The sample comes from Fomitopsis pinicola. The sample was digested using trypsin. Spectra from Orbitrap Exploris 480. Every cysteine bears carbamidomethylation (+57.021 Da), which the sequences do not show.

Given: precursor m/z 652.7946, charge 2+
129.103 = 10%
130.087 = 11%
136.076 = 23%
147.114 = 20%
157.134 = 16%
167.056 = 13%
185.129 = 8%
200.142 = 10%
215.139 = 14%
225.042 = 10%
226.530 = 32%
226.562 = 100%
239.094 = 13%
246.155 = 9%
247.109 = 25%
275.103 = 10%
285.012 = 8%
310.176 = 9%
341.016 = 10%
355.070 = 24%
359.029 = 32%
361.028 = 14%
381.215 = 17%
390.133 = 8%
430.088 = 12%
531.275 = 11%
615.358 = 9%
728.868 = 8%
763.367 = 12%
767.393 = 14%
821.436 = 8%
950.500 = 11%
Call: QYDMDATVAYK
Confidence in the match: probable
Other possibilities: -
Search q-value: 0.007
Annotated peaks: y1+ = 147.114, y2+ = 310.176, y3+ = 381.215, y7+ = 767.393, y1-H2O+ = 129.103, y1-NH3+ = 130.087, b2-NH3+ = 275.103, b3-NH3+ = 390.133, Imm-Y = 136.076